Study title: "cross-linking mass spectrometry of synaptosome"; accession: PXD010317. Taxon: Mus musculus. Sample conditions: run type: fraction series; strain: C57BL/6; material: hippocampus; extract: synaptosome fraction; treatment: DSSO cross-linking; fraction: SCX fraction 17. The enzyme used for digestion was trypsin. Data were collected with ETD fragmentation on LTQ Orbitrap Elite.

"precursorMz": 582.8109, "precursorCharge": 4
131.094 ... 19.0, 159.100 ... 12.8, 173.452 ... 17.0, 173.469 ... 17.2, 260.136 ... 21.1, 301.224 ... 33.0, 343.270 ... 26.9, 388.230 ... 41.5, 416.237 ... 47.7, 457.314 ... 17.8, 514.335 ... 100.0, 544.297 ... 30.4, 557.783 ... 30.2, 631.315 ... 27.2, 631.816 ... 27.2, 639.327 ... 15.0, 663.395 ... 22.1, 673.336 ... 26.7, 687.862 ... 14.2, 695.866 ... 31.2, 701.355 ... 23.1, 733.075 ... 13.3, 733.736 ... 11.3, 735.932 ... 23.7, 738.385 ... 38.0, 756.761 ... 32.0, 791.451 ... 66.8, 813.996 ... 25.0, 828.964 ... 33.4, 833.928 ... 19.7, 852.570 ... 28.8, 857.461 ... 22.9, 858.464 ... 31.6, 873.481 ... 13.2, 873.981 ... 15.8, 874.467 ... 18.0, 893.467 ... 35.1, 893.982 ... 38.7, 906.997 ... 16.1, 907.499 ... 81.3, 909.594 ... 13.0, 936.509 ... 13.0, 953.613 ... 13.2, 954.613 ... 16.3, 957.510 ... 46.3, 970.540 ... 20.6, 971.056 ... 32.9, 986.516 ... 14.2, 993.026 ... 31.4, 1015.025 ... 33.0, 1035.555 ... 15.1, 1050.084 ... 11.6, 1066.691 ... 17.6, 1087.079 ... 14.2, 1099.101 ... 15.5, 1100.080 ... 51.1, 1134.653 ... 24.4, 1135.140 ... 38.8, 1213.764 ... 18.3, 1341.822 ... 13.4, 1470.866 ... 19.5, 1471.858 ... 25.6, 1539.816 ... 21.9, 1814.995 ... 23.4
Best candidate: VLAQPHQMPWQLPLEQREK [confident]
Modifications: none; Molecular formula: C105H166N30O28S; Error: -2.7 ppm; Intensity explained: 31%; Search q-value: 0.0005; Protein match: RIMS-binding protein 2 (Rimbp2, Q80U40); Protein's organism: Mus musculus; Neutral mass: 2327.214 Da; Order taken from the database: L2-A3, Q4-H6, M8-L14
Interpreted peaks:
z1: 131.094
z2: 260.136
z3: 416.237
z4: 544.297
z5: 673.336
z13++: 833.928
z16++: 1015.025
z18+++: 738.385
c3: 301.224
c6: 663.395
c7: 791.451
c14++: 828.964
c15++: 893.467
c16++: 957.510
c17++: 1035.555
c18++: 1100.080